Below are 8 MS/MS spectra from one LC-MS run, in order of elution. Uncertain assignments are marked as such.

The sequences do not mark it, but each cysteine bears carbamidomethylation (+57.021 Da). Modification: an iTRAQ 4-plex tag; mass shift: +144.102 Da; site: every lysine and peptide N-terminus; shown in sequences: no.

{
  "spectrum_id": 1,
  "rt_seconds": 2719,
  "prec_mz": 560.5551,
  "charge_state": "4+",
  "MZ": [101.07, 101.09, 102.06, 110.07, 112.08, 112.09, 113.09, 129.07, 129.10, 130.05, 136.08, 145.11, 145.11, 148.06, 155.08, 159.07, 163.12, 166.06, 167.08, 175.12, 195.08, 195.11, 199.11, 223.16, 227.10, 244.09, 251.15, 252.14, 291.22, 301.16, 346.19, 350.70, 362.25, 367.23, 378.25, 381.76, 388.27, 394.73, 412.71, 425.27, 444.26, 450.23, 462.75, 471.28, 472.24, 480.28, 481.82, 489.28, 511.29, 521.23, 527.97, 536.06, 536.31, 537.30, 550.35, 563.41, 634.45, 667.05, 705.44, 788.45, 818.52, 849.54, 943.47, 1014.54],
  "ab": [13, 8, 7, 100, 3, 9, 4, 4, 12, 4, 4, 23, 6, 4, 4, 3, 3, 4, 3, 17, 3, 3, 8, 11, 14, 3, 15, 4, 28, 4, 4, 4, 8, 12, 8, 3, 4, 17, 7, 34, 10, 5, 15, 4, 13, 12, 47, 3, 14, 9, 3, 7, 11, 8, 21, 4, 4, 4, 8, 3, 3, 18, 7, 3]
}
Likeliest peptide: RTS(ph)TQENVHLSQAKK 0.55; or RT(ph)STQENVHLSQAKK 0.25; or RTST(ph)QENVHLSQAKK 0.15
Protein match: Membrane-bound glycerophospholipid O-acyltransferase 2 (Mboat2, Q8R3I2); Position in protein: 470-484; Neutral mass: 2238.191 Da
Interpreted peaks (best match):
* 110.07 = H immonium
* 481.82 = y6(2+)
* 425.27 = y5(2+)
* 291.22 = y1
* 145.11 = cleaved tag
* 550.35 = y7(2+)
* 849.54 = y5
* 251.15 = internal HL
* 101.07 = Q immonium
* 472.24 = b7-H3PO4(2+)
* 367.23 = y7(3+)
* 536.31 = precursor-H3PO4(4+) 13C
* 223.16 = internal HL-CO
* 112.09 = R-NH3 immonium
* 521.23 = b7(2+)
* 102.06 = E immonium
* 943.47 = b7-H3PO4
* 536.06 = precursor-H3PO4(4+)
* 471.28 = b3-H3PO4
* 634.45 = y3
* 563.41 = y2
* 350.70 = b5-H3PO4(2+)
* 244.09 = internal EN
* 381.76 = y4(2+)

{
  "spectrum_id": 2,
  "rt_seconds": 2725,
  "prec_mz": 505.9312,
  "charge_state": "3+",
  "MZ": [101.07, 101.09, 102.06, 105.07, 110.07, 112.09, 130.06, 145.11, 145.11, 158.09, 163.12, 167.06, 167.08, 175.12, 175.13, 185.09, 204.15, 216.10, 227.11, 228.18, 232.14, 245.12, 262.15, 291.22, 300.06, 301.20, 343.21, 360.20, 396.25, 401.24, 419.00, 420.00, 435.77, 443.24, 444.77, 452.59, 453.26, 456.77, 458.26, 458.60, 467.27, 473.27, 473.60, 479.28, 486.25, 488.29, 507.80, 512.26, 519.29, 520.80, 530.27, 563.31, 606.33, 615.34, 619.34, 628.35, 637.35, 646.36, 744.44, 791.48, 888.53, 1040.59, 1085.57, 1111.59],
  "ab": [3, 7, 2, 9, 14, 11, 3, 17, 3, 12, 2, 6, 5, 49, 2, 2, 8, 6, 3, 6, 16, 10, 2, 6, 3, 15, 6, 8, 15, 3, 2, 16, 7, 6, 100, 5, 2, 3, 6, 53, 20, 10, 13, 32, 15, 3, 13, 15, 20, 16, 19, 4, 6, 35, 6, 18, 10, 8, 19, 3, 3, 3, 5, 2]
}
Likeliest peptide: SQT(ph)SPKGSLSR 0.55; or SQTS(ph)PKGSLSR 0.40
Protein match: Serine/arginine repetitive matrix protein 2 (Srrm2, Q8BTI8); Position in protein: 1055-1065; Neutral mass: 1514.772 Da
Interpreted peaks (best match):
* 444.77 = y7(2+)
* 175.12 = y1
* 479.28 = y8-H2O(2+)
* 519.29 = y5
* 530.27 = b4-H3PO4
* 145.11 = cleaved tag
* 232.14 = b1
* 396.25 = y6(2+)
* 473.60 = precursor-H3PO4(3+) 13C
* 158.09 = y1-NH3
* 112.09 = R-NH3 immonium
* 245.12 = y2-NH3
* 473.27 = precursor-H3PO4(3+)
* 360.20 = b2
* 204.15 = a1
* 435.77 = y7-H2O(2+)
* 443.24 = b3-H3PO4
* 167.08 = internal SP-H2O
* 101.07 = Q immonium
* 488.29 = y8(2+)
* 888.53 = y7
* 791.48 = y6
* 262.15 = y2
* 185.09 = internal SP

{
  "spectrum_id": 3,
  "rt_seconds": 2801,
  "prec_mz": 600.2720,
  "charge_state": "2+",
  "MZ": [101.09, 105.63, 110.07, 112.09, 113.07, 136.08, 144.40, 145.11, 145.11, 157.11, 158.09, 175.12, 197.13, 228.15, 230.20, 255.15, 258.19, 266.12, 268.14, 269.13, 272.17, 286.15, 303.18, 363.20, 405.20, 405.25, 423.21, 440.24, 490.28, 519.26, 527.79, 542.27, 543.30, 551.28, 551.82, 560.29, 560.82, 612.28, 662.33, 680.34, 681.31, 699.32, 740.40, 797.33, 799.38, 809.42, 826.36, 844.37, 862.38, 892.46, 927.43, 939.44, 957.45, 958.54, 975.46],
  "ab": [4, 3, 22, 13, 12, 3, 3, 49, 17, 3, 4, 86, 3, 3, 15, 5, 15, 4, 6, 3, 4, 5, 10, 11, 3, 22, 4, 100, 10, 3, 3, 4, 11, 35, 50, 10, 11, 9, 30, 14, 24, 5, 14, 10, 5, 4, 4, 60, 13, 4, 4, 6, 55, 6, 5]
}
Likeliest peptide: LYS(ph)GDHQR 0.99
Mods: phosphorylation on S3; Calculated mass: 1198.5254 Da; Matched intensity: 60%; Protein match: Pleckstrin homology domain-containing family A member 7 (Plekha7, Q3UIL6); Position in protein: 1058-1065; Neutral mass: 1198.529 Da; Order taken from the database: Y2-S3, G4-D5
Interpreted peaks:
* 440.24 = y3
* 175.12 = y1
* 844.37 = y7-H3PO4
* 145.11 = cleaved tag
* 551.28 = precursor-H3PO4(2+)
* 662.33 = b5-H3PO4
* 681.31 = y6-H3PO4
* 110.07 = H immonium
* 258.19 = b1
* 230.20 = a1
* 112.09 = R-NH3 immonium
* 490.28 = b3-H3PO4
* 303.18 = y2
* 612.28 = y5
* 799.38 = b6-H3PO4
* 286.15 = y2-NH3
* 266.12 = internal HQ
* 158.09 = y1-NH3
* 423.21 = y3-NH3
* 157.11 = y1-H2O
* 136.08 = Y immonium

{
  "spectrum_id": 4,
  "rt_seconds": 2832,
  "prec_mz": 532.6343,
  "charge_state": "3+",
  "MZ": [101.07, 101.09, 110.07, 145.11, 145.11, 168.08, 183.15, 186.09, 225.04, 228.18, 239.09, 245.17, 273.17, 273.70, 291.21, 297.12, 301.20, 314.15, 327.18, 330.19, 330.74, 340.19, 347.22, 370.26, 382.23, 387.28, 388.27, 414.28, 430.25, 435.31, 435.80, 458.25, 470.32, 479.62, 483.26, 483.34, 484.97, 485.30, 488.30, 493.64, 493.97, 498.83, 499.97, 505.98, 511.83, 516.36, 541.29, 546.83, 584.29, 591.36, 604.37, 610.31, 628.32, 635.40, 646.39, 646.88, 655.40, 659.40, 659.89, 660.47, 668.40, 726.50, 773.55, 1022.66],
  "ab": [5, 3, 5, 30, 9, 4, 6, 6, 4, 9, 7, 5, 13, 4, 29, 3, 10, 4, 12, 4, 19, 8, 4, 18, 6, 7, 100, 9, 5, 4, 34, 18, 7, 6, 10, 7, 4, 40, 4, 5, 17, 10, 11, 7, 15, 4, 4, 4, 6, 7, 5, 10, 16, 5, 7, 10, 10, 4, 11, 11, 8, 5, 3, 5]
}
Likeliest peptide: QGQTS(ph)PIKPK 0.95; or QGQT(ph)SPIKPK 0.05
Mods: phosphorylation on S5; Calculated mass: 1594.8809 Da; Matched intensity: 52%; Protein match: Protein TANC2 (Tanc2, A2A690); Position in protein: 1977-1986; Neutral mass: 1594.881 Da; Order taken from the database: T4-S5
Interpreted peaks (best match):
* 388.27 = y2
* 435.80 = y5(2+)
* 145.11 = cleaved tag
* 291.21 = y1
* 330.74 = y3(2+)
* 370.26 = y2-H2O
* 458.25 = b3
* 628.32 = b5-H3PO4
* 273.17 = b1
* 499.97 = precursor-H3PO4(3+)
* 660.47 = y3
* 470.32 = y6-H3PO4(2+)
* 483.34 = internal PIK
* 387.28 = y4(2+)
* 186.09 = internal GQ
* 430.25 = a3
* 245.17 = a1
* 101.07 = Q immonium
* 541.29 = b4-H2O
* 330.19 = b2
* 773.55 = y4

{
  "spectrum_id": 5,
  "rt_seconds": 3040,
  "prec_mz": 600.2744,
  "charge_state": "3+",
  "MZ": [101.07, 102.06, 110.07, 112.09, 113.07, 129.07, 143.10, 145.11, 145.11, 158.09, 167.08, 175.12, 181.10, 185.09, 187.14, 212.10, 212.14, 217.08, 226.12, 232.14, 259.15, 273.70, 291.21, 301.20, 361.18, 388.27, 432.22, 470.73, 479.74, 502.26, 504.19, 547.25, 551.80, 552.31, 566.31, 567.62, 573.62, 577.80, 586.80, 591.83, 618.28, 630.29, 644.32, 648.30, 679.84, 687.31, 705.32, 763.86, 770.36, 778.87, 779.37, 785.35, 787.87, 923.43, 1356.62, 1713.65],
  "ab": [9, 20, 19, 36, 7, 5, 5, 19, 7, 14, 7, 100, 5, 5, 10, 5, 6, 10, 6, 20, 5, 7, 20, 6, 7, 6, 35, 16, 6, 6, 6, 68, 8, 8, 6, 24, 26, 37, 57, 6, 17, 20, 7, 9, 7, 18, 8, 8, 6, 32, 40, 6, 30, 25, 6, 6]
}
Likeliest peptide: SEADTLPRS(ph)GEQER 0.98
Mods: phosphorylation on S9; Calculated mass: 1797.8016 Da; Matched intensity: 53%; Protein match: Hepatic and glial cell adhesion molecule (Hepacam, Q640R3); Position in protein: 293-306; Neutral mass: 1797.801 Da; Order taken from the database: L6-S9, G10-E13
Interpreted peaks:
* 175.12 = y1
* 547.25 = b4
* 577.80 = y10-H3PO4(2+)
* 112.09 = R-NH3 immonium
* 432.22 = b3
* 567.62 = precursor-H3PO4(3+)
* 102.06 = E immonium
* 232.14 = b1
* 630.29 = b5-H2O
* 145.11 = cleaved tag
* 687.31 = y6-H3PO4
* 618.28 = y5
* 470.73 = y8-H3PO4(2+)
* 158.09 = y1-NH3
* 217.08 = internal DT
* 101.07 = Q immonium
* 648.30 = b5
* 763.86 = b13-H3PO4(2+)
* 361.18 = b2

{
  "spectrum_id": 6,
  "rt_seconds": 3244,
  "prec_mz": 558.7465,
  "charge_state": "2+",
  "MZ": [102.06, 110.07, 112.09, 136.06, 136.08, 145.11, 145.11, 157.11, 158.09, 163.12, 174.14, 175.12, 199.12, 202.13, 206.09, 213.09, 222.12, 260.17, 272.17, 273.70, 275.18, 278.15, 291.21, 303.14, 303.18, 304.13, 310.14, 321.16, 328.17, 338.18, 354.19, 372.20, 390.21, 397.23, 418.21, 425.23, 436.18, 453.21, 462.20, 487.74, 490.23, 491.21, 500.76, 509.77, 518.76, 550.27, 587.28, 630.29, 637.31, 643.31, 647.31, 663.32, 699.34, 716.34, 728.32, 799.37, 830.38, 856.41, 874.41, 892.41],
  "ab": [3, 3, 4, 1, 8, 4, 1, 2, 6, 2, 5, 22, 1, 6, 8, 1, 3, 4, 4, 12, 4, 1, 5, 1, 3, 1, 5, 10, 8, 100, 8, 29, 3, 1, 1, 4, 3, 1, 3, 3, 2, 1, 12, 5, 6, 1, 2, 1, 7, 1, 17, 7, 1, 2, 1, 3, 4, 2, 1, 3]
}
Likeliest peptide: GTS(ph)PPDYR 0.99
Mods: phosphorylation on S3; Calculated mass: 1115.4770 Da; Matched intensity: 63%; Protein match: TBC1 domain family member 9B (Tbc1d9b, Q5SVR0); Position in protein: 995-1002; Neutral mass: 1115.478 Da; Order taken from the database: none
Interpreted peaks:
* 338.18 = y2
* 372.20 = b3-H3PO4
* 175.12 = y1
* 647.31 = y5
* 321.16 = y2-NH3
* 136.08 = Y immonium
* 202.13 = b1
* 158.09 = y1-NH3
* 310.14 = internal PPD
* 174.14 = a1
* 145.11 = cleaved tag
* 112.09 = R-NH3 immonium
* 275.18 = a2
* 436.18 = y3-NH3
* 303.18 = b2
* 157.11 = y1-H2O
* 716.34 = y6-H3PO4
* 630.29 = y5-NH3
* 453.21 = y3
* 213.09 = internal PD
* 550.27 = y4

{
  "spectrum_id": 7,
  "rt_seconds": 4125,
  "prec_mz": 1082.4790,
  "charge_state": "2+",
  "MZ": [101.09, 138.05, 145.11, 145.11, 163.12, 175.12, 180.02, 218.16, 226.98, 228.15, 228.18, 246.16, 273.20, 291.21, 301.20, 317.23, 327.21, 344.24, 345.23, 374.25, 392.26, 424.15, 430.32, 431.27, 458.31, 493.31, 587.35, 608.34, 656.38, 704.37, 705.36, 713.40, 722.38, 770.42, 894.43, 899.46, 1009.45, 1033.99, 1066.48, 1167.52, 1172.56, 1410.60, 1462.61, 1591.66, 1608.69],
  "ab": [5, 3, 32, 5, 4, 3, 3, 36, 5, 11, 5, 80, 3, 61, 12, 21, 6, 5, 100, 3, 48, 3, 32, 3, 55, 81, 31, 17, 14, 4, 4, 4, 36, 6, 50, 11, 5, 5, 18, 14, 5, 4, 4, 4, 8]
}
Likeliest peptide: TVLES(ph)GGETGDGDNDTTK 0.99
Mods: phosphorylation on S5; Calculated mass: 2162.9460 Da; Matched intensity: 91%; Protein match: H/ACA ribonucleoprotein complex subunit DKC1 (Dkc1, Q9ESX5); Position in protein: 477-494; Neutral mass: 2162.943 Da; Order taken from the database: G6-E8, G12-D13
Interpreted peaks:
* 345.23 = b2
* 493.31 = y3
* 246.16 = b1
* 291.21 = y1
* 458.31 = b3
* 894.43 = y7
* 392.26 = y2
* 722.38 = y5
* 218.16 = a1
* 145.11 = cleaved tag
* 430.32 = a3
* 587.35 = b4
* 317.23 = a2
* 1066.48 = y9
* 608.34 = y4
* 1167.52 = y10
* 656.38 = b5-H3PO4
* 899.46 = b8-H3PO4
* 1608.69 = y15-H3PO4
* 327.21 = b2-H2O
* 770.42 = b7-H3PO4
* 1009.45 = y8
* 1172.56 = b11-H3PO4
* 713.40 = b6-H3PO4
* 1410.60 = y13
* 705.36 = y5-NH3
* 704.37 = y5-H2O
* 374.25 = y2-H2O
* 273.20 = y1-H2O

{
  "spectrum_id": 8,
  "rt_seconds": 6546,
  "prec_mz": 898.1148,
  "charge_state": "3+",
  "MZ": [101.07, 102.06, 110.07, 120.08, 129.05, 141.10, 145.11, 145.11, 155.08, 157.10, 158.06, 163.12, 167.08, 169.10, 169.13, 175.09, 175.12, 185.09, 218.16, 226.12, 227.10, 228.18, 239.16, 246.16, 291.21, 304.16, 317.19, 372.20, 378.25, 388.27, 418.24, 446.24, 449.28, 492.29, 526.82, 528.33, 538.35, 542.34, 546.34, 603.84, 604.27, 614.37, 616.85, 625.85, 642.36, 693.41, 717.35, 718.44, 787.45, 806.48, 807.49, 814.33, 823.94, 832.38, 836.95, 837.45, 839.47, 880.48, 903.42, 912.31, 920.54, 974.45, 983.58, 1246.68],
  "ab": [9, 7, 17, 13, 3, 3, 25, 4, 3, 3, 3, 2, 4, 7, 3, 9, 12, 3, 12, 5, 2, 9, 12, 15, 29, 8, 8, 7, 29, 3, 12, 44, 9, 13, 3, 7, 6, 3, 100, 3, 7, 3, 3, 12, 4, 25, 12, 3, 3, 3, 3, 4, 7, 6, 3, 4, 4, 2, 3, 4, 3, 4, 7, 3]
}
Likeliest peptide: TAEPVKS(ph)PTS(ph)PTQNLFPASK 0.85; or TAEPVKS(ph)PT(ph)SPTQNLFPASK 0.10
Mods: phosphorylation on S7 and phosphorylation on S10; Calculated mass: 2691.3287 Da; Matched intensity: 65%; Protein match: Transcription factor SOX-6 (Sox6, P40645); Position in protein: 433-452; Neutral mass: 2691.323 Da; Order taken from the database: P4-V5, K6-S10, P11-Q13, N14-L15
Interpreted peaks (best match):
* 546.34 = y4
* 446.24 = b3
* 291.21 = y1
* 378.25 = y2
* 693.41 = y5
* 145.11 = cleaved tag
* 246.16 = b1
* 120.08 = F immonium
* 492.29 = b7-H3PO4(2+)
* 418.24 = a3
* 218.16 = a1
* 449.28 = y3
* 101.07 = Q immonium
* 317.19 = b2
* 528.33 = y4-H2O
* 983.58 = b7-H3PO4
* 102.06 = E immonium
* 169.10 = internal PA
* 642.36 = b5
* 1246.68 = y10
* 141.10 = internal PA-CO
* 920.54 = y7
* 614.37 = a5
* 227.10 = internal EP

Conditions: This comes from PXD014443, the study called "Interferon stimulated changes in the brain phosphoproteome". The biological source of the sample is Mus musculus. Conditions of this sample: material: primary astrocytes; extract: singly phosphorylated peptides; fraction: 2. The enzyme used for digestion was trypsin. Measurements were performed with Q Exactive as the instrument.